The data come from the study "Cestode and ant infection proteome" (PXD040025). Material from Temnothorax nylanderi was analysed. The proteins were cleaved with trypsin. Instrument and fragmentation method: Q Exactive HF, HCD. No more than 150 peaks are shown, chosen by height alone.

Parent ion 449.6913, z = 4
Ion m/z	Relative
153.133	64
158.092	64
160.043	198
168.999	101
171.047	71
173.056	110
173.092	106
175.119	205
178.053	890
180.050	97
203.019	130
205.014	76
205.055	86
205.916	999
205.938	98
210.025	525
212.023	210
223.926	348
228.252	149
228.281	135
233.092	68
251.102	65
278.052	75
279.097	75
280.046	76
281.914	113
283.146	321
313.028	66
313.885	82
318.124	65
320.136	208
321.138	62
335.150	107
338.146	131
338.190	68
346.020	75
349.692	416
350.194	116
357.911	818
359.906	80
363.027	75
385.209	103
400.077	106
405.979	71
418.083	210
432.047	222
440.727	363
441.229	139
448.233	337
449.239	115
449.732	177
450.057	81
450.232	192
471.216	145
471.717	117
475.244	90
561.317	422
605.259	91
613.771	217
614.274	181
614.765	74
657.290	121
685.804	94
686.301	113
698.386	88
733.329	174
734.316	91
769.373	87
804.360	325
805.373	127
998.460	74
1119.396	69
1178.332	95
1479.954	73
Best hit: FYDGSGGNGHAEEHYR, confident
PTMs: none
Elemental formula: C77H102N24O27
Calculated mass: 1794.7346 Da
Explained intensity: 19%
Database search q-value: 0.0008
Measured neutral mass: 1794.736 Da
Fragment assignments:
y1 +R 175.119
y2 +Y 338.190
y3 +H 475.244
y5 +EE 733.329
y6 +A 804.360
y7++ +H 471.216
y8 +G 998.460
y11++ +GGN 613.771
y12++ +S 657.290
y13++ +G 685.804
y1-NH3 158.092
y11-NH3++ 605.259
y14-H2O++ 734.316
a2 283.146
y7++ iso1 471.717
y11++ iso1 614.274
y13++ iso1 686.301